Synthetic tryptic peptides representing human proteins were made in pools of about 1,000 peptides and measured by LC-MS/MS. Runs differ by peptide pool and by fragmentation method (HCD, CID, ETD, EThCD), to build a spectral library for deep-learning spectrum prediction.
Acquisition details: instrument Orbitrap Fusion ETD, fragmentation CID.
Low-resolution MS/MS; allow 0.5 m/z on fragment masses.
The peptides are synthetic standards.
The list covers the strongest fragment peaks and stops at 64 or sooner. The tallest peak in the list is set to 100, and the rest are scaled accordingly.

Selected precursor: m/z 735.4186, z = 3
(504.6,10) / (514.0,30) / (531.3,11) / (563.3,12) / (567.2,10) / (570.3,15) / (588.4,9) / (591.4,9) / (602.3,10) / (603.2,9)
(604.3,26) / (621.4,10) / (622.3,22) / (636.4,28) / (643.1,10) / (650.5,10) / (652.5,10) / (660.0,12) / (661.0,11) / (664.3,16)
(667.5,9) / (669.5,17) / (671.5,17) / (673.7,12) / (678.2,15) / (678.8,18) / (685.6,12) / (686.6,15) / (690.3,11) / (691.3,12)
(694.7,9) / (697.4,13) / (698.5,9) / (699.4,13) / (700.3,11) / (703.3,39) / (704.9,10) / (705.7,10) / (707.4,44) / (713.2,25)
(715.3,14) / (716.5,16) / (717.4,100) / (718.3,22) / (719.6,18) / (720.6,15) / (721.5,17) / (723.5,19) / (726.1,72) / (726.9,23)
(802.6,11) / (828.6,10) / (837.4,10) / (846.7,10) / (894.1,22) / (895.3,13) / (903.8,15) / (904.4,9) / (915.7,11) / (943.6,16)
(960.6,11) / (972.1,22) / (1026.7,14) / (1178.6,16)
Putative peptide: ASDLLGNHSLGLPLITALVGSR
Confidence in the match: secure
Modified residues: none
Chemical formula: C97H166N28O30
Monoisotopic mass: 2203.2325 Da
Error: +0.7 ppm
Explained intensity: 16%
Cleavages seen: 8 of 21
Neutral mass: 2203.234 Da
Order not fixed by the main ion series: A1-G11, P13-I15, S21-R22
Identified fragments: y5 = 531.3, y6 = 602.3, y7 = 703.3, y10 = 1026.7, y11^2+ = 570.3, b12 = 1178.6, b17^2+ = 837.4, b18^2+ = 894.1, b19^2+ = 943.6, b20^2+ = 972.1